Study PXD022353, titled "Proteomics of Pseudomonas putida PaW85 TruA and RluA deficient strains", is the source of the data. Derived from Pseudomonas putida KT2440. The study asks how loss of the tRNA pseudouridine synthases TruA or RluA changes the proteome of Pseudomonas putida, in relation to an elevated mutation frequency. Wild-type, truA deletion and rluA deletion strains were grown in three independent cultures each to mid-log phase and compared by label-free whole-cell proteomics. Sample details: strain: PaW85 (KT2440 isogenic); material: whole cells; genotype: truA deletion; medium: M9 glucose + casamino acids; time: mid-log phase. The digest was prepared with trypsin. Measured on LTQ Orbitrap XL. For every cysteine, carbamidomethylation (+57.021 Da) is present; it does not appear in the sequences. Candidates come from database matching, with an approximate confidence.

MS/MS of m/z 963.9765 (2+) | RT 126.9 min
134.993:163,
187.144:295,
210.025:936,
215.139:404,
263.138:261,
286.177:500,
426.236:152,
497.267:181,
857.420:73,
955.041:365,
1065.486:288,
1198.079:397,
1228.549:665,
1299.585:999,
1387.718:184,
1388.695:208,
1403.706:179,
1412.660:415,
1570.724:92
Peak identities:
  187.144 a2
  215.139 b2
  286.177 b3
  426.236 b5-H2O
  497.267 b6-H2O
  1065.486 y9
  1228.549 y10
  1299.585 y11
  1412.660 y12
  1570.724 y14
Peptide candidates:
1) TLAASALAYCEGKESLDK (confidence 90%)
Modified residues: only the fixed ones | Monoisotopic mass: 1925.9404 Da | Mass error: -1.0 ppm | Share of listed intensity explained: 59% | Cleavages seen: 7 of 17 | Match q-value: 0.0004 | Source protein: Imelysin-like domain-containing protein (PP_0909, Q88PE1) | Protein positions: 50-67 | Measured neutral mass: 1925.938 Da | Stretches of unproven order: T1-L2, S5-A6, C10-K18